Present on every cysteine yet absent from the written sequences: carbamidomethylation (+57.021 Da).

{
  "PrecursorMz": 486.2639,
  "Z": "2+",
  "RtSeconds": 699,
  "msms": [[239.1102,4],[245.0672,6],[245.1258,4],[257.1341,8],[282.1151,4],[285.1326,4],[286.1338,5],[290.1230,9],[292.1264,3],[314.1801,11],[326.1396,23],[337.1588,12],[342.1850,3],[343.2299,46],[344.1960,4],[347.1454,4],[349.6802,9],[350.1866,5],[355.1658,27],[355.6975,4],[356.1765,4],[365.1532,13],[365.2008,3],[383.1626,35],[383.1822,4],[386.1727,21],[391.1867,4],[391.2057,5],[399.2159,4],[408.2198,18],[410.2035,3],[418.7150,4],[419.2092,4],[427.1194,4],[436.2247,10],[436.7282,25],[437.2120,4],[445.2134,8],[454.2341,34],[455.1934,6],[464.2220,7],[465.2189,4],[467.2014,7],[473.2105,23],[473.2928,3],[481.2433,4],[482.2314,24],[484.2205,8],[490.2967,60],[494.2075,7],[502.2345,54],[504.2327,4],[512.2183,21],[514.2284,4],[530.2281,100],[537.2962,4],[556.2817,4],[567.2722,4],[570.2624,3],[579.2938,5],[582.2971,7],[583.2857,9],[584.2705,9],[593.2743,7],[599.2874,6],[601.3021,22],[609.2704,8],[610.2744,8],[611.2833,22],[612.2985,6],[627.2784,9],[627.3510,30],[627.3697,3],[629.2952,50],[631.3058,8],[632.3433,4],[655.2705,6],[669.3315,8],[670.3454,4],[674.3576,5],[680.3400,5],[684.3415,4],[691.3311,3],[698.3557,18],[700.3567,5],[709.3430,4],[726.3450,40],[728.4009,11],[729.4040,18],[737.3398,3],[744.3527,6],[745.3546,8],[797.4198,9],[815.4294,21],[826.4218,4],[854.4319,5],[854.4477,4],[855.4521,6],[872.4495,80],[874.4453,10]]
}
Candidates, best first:
1. VGSTHFPVK: 99%
Modifications: none; Calculated mass: 970.5236 Da; Explained intensity: 50%; Cleavages seen: 7 of 8; Precursor neutral mass: 970.513 Da; Cleavage: one end was not made by the enzyme
Matched peaks:
| m/z | ion |
|---|---|
| 314.1801 | y5(2+) |
| 326.1396 | internal STH |
| 343.2299 | y3 |
| 355.6975 | y6-H2O(2+) |
| 383.1626 | internal GSTH |
| 399.2159 | y7-H2O(2+) |
| 408.2198 | y7(2+) |
| 436.7282 | y8(2+) |
| 454.2341 | a5 |
| 464.2220 | b5-H2O |
| 473.2105 | internal STHF |
| 482.2314 | b5 |
| 490.2967 | y4 |
| 601.3021 | a6 |
| 611.2833 | b6-H2O |
| 627.3510 | y5 |
| 629.2952 | b6 |
| 698.3557 | a7 |
| 726.3450 | b7 |
| 728.4009 | y6 |
| 797.4198 | y7-H2O |
| 815.4294 | y7 |
| 854.4477 | y8-H2O |
| 872.4495 | y8 |

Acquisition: Recorded for this sample: organism: Macaca fascicularis; material: sperm. The protease used was trypsin. Tandem mass spectra were obtained on timsTOF Pro.